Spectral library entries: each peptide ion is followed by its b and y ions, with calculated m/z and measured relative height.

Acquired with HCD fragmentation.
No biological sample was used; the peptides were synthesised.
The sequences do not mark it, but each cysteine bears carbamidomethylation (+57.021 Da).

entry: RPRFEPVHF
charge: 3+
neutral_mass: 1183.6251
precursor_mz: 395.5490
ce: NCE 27
|m/z (Th)|I|assignment|
|:---|:---|:---|
|166.086|17|y1|
|205.635|1|b3^2|
|250.137|1|y4^2|
|254.161|1|b2|
|279.169|1|b4^2|
|303.145|10|y2|
|314.658|1|y5^2|
|343.690|11|b5^2|
|392.217|13|b6^2|
|402.214|1|y3|
|441.751|100|b7^2|
|499.266|3|y4|
|510.280|37|b8^2|
|514.769|3|y8^2|
|557.331|1|b4|
|686.373|1|b5|
|775.377|1|y6|
|783.426|1|b6|
|882.494|3|b7|
END

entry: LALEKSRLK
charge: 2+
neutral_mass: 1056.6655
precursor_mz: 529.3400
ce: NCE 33
|m/z (Th)|I|assignment|
|:---|:---|:---|
|147.113|13|y1|
|185.128|62|b2|
|260.197|3|y2|
|298.213|15|b3|
|316.216|11|y5^2|
|380.737|17|y6^2|
|399.745|7|b7^2|
|416.298|6|y3|
|427.255|5|b4|
|437.279|93|y7^2|
|456.287|3|b8^2|
|472.798|88|y8^2|
|503.330|54|y4|
|631.425|77|y5|
|760.468|100|y6|
|798.483|5|b7|
|873.552|71|y7|
|944.589|18|y8|
END

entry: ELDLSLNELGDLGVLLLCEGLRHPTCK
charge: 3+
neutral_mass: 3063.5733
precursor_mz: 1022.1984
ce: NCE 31
|m/z (Th)|I|assignment|
|:---|:---|:---|
|147.113|6|y1|
|243.134|23|b2|
|307.143|8|y2|
|358.161|84|b3|
|408.191|4|y3|
|505.244|50|y4|
|558.277|21|b5|
|629.295|9|y10^2|
|642.303|12|y5|
|671.361|8|b6|
|685.837|8|y11^2|
|742.379|8|y12^2|
|798.404|17|y6|
|798.921|12|y13^2|
|848.455|7|y14^2|
|876.966|27|y15^2|
|911.488|10|y7|
|914.447|12|b8|
|933.508|39|y16^2|
|968.509|17|y8|
|991.022|20|y17^2|
|1019.532|100|y18^2|
|1076.074|76|y19^2|
|1140.596|31|y20^2|
|1197.617|84|y21^2|
|1254.159|40|y22^2|
|1257.583|21|y10|
|1297.675|65|y23^2|
|1354.217|14|y24^2|
|1370.667|20|y11|
|1411.731|18|y25^2|
|1483.751|10|y12|
|1596.835|14|y13|
END

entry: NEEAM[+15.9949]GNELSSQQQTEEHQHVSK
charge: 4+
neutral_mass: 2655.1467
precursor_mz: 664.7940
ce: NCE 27
|m/z (Th)|I|assignment|
|:---|:---|:---|
|147.113|1|y1|
|234.145|4|y2|
|244.093|12|b2|
|333.213|3|y3|
|368.198|2|y6^2|
|373.135|4|b3|
|444.173|5|b4|
|470.272|2|y4|
|493.571|1|y12^3|
|522.582|4|y13^3|
|547.765|2|y9^2|
|551.592|4|y14^3|
|589.287|3|y15^3|
|591.208|8|b5|
|598.331|1|y5|
|611.794|6|y10^2|
|648.229|3|b6|
|675.823|9|y11^2|
|735.390|2|y6|
|738.334|3|y19^3|
|739.853|7|y12^2|
|762.013|2|y20^3|
|762.272|5|b7|
|783.369|26|y13^2|
|826.885|100|y14^2|
|864.432|1|y7|
|883.427|26|y15^2|
|891.315|27|b8|
|947.948|6|y16^2|
|1033.480|3|y18^2|
|1222.581|2|y10|
END

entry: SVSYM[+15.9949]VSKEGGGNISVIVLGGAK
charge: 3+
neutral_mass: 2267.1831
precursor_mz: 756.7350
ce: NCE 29
|m/z (Th)|I|assignment|
|:---|:---|:---|
|147.113|24|y1|
|187.108|32|b2|
|274.140|10|b3|
|332.193|15|y4|
|445.277|16|y5|
|544.345|17|y6|
|656.796|10|b13^2|
|657.429|39|y7|
|713.338|16|b14^2|
|749.933|8|y16^2|
|756.498|28|y8|
|793.449|14|y17^2|
|842.983|12|y18^2|
|843.530|100|y9|
|916.501|13|y19^2|
|998.033|8|y20^2|
|1027.476|6|b9|
|1041.549|23|y21^2|
|1241.721|9|y14|
|1312.584|11|b13|
END

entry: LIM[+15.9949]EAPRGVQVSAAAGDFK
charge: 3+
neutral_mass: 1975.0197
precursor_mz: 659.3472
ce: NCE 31
|m/z (Th)|I|assignment|
|:---|:---|:---|
|147.113|12|y1|
|227.175|21|b2|
|294.181|33|y2|
|374.211|11|b3|
|409.208|2|y3|
|466.230|6|y4|
|503.253|3|b4|
|537.267|10|y5|
|556.300|4|b10^2|
|574.291|2|b5|
|575.299|2|y12^2|
|605.834|3|b11^2|
|608.304|18|y6|
|649.350|3|b12^2|
|679.341|12|y7|
|701.875|38|y14^2|
|737.394|29|y15^2|
|766.373|19|y8|
|801.915|45|y16^2|
|865.441|9|y9|
|875.433|100|y17^2|
|931.975|5|y18^2|
|983.534|3|b9|
|993.500|2|y10|
|1111.593|3|b10|
END

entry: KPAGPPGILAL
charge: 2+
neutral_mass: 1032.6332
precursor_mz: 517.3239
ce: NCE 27
|m/z (Th)|I|assignment|
|:---|:---|:---|
|132.102|33|y1|
|203.139|69|y2|
|226.155|1|b2|
|297.192|4|b3|
|316.223|9|y3|
|354.214|2|b4|
|359.716|11|b8^2|
|416.258|45|b9^2|
|451.266|3|b5|
|451.777|40|b10^2|
|548.319|1|b6|
|583.381|1|y6|
|605.341|10|b7|
|680.434|2|y7|
|718.425|85|b8|
|737.456|2|y8|
|831.509|100|b9|
|902.546|45|b10|
END

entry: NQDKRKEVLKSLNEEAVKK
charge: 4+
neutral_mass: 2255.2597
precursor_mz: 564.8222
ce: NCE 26
|m/z (Th)|I|assignment|
|:---|:---|:---|
|147.113|67|y1|
|243.109|8|b2|
|275.208|12|y2|
|358.136|12|b3|
|371.212|7|b9^3|
|385.717|6|b6^2|
|409.224|6|y7^2|
|450.238|10|b7^2|
|465.766|6|y8^2|
|480.616|6|b12^3|
|509.282|4|y9^2|
|556.315|100|b9^2|
|561.644|12|b14^3|
|574.356|17|y5|
|604.659|8|b15^3|
|620.362|13|b10^2|
|628.338|23|b16^3|
|633.718|30|y16^3|
|642.332|9|b5|
|661.360|19|b17^3|
|663.878|6|b11^2|
|672.060|33|y17^3|
|679.406|7|y12^2|
|703.398|12|y6|
|704.059|15|b18^3|
|714.746|7|y18^3|
|817.441|8|y7|
|942.003|13|b16^2|
|991.537|36|b17^2|
END

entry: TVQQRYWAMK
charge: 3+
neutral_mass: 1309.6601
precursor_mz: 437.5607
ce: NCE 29
|m/z (Th)|I|assignment|
|:---|:---|:---|
|147.113|35|y1|
|201.123|17|b2|
|278.153|22|y2|
|349.190|11|y3|
|491.750|15|y7^2|
|535.270|3|y4|
|555.779|100|y8^2|
|605.313|32|y9^2|
|698.333|2|y5|
|854.434|2|y6|
|982.493|7|y7|
END

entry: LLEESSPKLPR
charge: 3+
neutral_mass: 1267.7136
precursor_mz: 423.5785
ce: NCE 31
|m/z (Th)|I|assignment|
|:---|:---|:---|
|175.119|7|y1|
|227.175|13|b2|
|272.172|14|y2|
|305.705|17|y5^2|
|349.221|7|y6^2|
|385.256|9|y3|
|392.737|19|y7^2|
|457.259|23|y8^2|
|513.351|3|y4|
|521.780|100|y9^2|
|578.322|62|y10^2|
|610.404|32|y5|
|697.436|12|y6|
|784.468|22|y7|
|913.510|12|y8|
|1042.553|2|y9|
END

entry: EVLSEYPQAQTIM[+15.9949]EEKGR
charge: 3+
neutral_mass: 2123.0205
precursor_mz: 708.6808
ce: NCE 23
|m/z (Th)|I|assignment|
|:---|:---|:---|
|229.118|25|b2|
|232.140|1|y2|
|342.202|6|b3|
|360.235|1|y3|
|429.234|2|b4|
|439.724|1|y7^2|
|489.278|1|y4|
|490.247|1|y8^2|
|554.277|1|y9^2|
|558.277|2|b5|
|589.795|2|y10^2|
|618.321|1|y5|
|653.825|2|y11^2|
|702.351|100|y12^2|
|721.340|2|b6|
|765.356|1|y6|
|783.883|57|y13^2|
|818.393|1|b7|
|848.404|31|y14^2|
|878.440|1|y7|
|891.920|72|y15^2|
|948.462|53|y16^2|
|979.488|1|y8|
|997.996|1|y17^2|
|1107.546|1|y9|
|1178.583|1|y10|
|1403.695|1|y12|
END

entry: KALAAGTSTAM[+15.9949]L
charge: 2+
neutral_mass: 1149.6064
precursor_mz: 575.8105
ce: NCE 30
|m/z (Th)|I|assignment|
|:---|:---|:---|
|132.102|14|y1|
|200.139|6|b2|
|279.137|94|y2|
|307.187|2|b7^2|
|313.223|12|b3|
|350.174|14|y3|
|350.703|1|b8^2|
|384.261|20|b4|
|401.227|5|b9^2|
|436.745|13|b10^2|
|451.222|4|y4|
|455.298|23|b5|
|510.263|8|b11^2|
|512.319|5|b6|
|538.254|4|y5|
|613.367|16|b7|
|639.302|1|y6|
|696.323|5|y7|
|700.399|11|b8|
|767.360|5|y8|
|801.446|28|b9|
|838.398|3|y9|
|872.484|100|b10|
|951.482|1|y10|
|1019.519|17|b11|
END

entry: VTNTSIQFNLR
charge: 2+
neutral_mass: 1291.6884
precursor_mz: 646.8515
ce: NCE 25
|m/z (Th)|I|assignment|
|:---|:---|:---|
|175.119|10|y1|
|201.123|45|b2|
|288.203|9|y2|
|315.166|11|b3|
|339.190|1|y5^2|
|395.732|1|y6^2|
|402.246|18|y3|
|416.214|23|b4|
|489.772|4|y8^2|
|503.246|8|b5|
|546.793|22|y9^2|
|549.314|47|y4|
|597.317|19|y10^2|
|616.330|7|b6|
|677.373|96|y5|
|744.389|4|b7|
|790.457|69|y6|
|877.489|100|y7|
|891.457|1|b8|
|978.537|48|y8|
|1005.500|1|b9|
|1092.580|64|y9|
|1118.584|2|b10|
|1193.627|8|y10|
END